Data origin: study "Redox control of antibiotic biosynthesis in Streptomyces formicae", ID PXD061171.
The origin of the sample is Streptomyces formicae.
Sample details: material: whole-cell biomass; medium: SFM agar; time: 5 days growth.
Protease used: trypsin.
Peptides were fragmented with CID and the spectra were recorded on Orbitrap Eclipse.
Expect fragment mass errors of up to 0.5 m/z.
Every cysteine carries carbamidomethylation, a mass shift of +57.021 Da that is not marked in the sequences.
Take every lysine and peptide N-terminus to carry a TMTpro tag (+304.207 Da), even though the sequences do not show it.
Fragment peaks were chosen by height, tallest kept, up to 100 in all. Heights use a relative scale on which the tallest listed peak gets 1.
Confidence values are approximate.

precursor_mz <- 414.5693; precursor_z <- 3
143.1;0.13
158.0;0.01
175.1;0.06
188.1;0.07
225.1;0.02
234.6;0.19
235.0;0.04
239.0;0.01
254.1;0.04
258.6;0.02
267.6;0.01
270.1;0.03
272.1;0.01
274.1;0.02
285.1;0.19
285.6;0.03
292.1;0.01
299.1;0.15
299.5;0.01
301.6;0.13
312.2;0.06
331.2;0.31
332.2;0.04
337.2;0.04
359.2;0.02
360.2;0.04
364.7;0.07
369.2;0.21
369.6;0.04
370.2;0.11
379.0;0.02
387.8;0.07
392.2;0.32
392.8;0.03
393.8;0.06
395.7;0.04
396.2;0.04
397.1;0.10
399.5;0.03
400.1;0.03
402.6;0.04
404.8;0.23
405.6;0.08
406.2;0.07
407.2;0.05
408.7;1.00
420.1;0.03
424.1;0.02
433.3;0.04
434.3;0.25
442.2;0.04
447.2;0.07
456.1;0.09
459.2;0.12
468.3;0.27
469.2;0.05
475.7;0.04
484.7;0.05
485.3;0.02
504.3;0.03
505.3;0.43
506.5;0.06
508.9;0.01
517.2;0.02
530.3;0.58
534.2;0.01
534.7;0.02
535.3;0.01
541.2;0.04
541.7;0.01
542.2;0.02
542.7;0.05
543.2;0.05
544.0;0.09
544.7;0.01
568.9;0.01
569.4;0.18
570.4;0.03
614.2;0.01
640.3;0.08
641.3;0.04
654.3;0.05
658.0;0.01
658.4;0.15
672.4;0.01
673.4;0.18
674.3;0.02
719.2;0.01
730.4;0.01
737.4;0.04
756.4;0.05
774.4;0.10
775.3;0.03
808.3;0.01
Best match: EAPATHGVR - 99%
Modifications: only the fixed ones; Monoisotopic mass: 1240.6849 Da; Matched intensity: 54%; Backbone bonds with an ion: 8 of 8; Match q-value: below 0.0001; From protein: Putative two-component system response regulator (KY5_3225c, A0A291Q9T4); Organism: Streptomyces formicae; Neutral mass: 1240.686 Da
Peaks accounted for: 175.1 [y1+]; 274.1 [y2+]; 331.2 [y3+]; 468.3 [y4+]; 234.6 [y4++]; 569.4 [y5+]; 285.1 [y5++]; 640.3 [y6+]; 737.4 [y7+]; 369.2 [y7++]; 404.8 [y8++]; 434.3 [b1+]; 505.3 [b2+]; 301.6 [b3++]; 673.4 [b4+]; 774.4 [b5+]; 456.1 [b6++]; 484.7 [b7++]; 408.7 [prec-H2O+++]; 469.2 [y4+ 13C]; 506.5 [b2+ 13C]; 570.4 [y5+ 13C]; 641.3 [y6+ 13C]; 674.3 [b4+ 13C]; 775.3 [b5+ 13C]